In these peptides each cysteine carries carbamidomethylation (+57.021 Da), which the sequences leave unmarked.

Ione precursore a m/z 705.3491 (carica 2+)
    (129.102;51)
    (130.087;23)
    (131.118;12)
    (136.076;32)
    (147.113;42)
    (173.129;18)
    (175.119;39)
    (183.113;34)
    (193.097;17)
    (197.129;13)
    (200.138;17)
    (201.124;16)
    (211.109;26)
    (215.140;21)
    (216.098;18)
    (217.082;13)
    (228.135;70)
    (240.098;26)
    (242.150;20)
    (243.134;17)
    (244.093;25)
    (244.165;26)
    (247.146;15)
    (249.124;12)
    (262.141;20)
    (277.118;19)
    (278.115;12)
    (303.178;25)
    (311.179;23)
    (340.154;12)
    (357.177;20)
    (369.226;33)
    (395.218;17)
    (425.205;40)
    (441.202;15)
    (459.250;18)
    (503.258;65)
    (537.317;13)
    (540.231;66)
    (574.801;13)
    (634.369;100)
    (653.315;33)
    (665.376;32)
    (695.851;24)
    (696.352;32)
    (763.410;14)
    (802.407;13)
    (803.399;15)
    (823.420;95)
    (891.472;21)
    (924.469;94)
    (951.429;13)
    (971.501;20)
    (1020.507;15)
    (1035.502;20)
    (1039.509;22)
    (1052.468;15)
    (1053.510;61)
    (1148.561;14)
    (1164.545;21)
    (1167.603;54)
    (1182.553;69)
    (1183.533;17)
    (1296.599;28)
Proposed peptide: LNEETGLIDYDK
Match confidence: secure
Molecular formula: C61H96N14O24 | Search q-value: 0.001 | Observed mass: 1408.684 Da
Marked peaks: 147.113 y1; 262.141 y2; 425.205 y3; 540.231 y4; 653.315 y5; 823.420 y7; 924.469 y8; 1053.510 y9; 1182.553 y10; 1296.599 y11; 228.135 b2; 357.177 b3; 129.102 y1-H2O; 130.087 y1-NH3; 1035.502 y9-H2O; 1164.545 y10-H2O; 211.109 b2-NH3; 340.154 b3-NH3; 200.138 a2; 216.098 internal-NE-CO; 244.093 internal-NE; 136.076 imm(Y)

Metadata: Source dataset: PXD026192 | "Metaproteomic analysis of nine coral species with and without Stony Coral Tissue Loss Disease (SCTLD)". The enzyme used for digestion was trypsin. Spectra were acquired on Orbitrap Fusion Lumos.